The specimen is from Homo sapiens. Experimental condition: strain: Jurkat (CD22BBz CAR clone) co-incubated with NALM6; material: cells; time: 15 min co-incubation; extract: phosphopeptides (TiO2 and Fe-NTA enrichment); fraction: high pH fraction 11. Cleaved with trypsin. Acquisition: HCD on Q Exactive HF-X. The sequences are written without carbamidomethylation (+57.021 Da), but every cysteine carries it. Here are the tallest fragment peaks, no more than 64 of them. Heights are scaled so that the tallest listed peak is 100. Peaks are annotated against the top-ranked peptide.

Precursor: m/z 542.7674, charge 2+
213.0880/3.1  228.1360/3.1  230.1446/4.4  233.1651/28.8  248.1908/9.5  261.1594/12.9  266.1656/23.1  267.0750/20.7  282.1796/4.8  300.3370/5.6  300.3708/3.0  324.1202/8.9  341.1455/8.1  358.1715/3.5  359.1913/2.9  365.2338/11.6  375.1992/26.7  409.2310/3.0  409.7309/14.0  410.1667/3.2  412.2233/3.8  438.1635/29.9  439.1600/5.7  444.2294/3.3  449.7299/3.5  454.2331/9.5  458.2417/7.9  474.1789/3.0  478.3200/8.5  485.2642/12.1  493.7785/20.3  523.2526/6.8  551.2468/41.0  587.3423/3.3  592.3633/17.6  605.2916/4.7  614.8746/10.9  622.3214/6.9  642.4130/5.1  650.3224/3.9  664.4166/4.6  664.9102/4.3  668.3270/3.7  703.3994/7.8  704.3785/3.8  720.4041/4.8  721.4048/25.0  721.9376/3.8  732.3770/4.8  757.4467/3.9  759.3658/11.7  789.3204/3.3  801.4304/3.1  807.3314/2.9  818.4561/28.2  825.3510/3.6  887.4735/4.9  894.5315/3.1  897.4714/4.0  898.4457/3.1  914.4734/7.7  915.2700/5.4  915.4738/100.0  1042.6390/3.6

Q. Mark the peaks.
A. 266.1656: y2, 365.2338: y3, 478.3200: y4, 592.3633: y5, 721.4048: y6, 818.4561: y7, 409.7309: y7++, 267.0750: b2, 703.3994: y6-H2O, 704.3785: y6-NH3, 801.4304: y7-NH3, 887.4735: y8-H3PO4, 622.3214: b6-H3PO4, 493.7785: precursor-H3PO4++, 341.1455: internal-PEN, 454.2331: internal-PENL, 668.3270: internal-PENLVD

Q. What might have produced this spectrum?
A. VS(ph)PENLVDK(+4)
Estimated probability: 0.99
Other contenders: none found

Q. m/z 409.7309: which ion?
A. The signal at m/z 409.7309 corresponds to y7++, namely the last 7 residues (PENLVDK), charge 2+.

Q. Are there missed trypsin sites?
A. Missed sites: 0.

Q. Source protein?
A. Nuclear receptor corepressor 1 (NCOR1, O75376), residues 2119 to 2127.